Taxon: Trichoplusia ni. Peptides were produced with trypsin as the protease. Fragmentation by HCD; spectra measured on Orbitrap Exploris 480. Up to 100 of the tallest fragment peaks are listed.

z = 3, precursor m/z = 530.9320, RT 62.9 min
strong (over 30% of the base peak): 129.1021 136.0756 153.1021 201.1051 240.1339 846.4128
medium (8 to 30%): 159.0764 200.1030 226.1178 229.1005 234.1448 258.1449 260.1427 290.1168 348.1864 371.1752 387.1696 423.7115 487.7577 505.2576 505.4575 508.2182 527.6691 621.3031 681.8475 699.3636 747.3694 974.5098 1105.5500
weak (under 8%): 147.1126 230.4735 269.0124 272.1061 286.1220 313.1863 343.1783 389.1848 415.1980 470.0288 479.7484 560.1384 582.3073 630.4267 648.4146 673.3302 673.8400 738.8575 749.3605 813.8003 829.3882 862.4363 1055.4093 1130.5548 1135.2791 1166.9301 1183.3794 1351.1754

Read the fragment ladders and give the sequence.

The precursor sits at m/z 530.9320 with charge 3+, so the neutral mass is 1589.774 Da.

Starting from water plus a proton (19.018), the y series reads from the C-terminus:
y1 147.1126: +128.0948 = K
y2 234.1448: +87.0322 = S
y3 348.1864: +114.0416 = N
y4 508.2182: +160.0318 = C(+57.02)
y5 621.3031: +113.0849 = L/I
y6 749.3605: +128.0574 = Q
y7 846.4128: +97.0523 = P
y8 974.5098: +128.0970 = K
y9 1105.5500: +131.0402 = M
Going from the last y ion to the whole peptide (MH+): 485.23 = a gap (residues unknown)

Starting from a proton (1.007), the b series reads from the N-terminus:
b2 229.1005: +228.0932 = possibly D + L/I, or E + V, or M + P, or N + N (order not shown)
b3 286.1220: +57.0215 = G
b4 387.1696: +101.0476 = T

The complement of y 1105.5500 lies 99.07 from b 387.1696: V

Reading, N- to C-terminus: <gap 228.0932>GTVMKPQLC(cam)NSK (unresolved stretches are given as masses). Read L as L or I.

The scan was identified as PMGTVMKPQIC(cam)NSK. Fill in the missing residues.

PM accounts for the 228.0932 gap (calc. 228.093).
The peptide's calculated mass is 1589.773 Da.

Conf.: 99%
Interpreted peaks: 846.41: y7 | 129.10: y1-H2O | 201.11: a2 | 240.13: internal GTV-H2O | 508.22: y4 | 258.14: internal GTV | 260.14: internal MK | 747.37: y13^2+ | 621.30: y5 | 974.51: y8 | 229.10: b2 | 681.85: y12^2+ | 234.14: y2 | 423.71: y7^2+ | 226.12: internal PQ | 1105.55: y9 | 159.08: internal GT | 348.19: y3 | 290.12: internal MGT | 487.76: y8^2+ | 387.17: b4 | 738.86: y13-NH3^2+ | 272.11: internal MGT-H2O | 829.39: y7-NH3 | 415.20: y7-NH3^2+ | 389.18: internal MGTV | 147.11: y1 | 749.36: y6 | 673.33: y12-NH3^2+ | 286.12: b3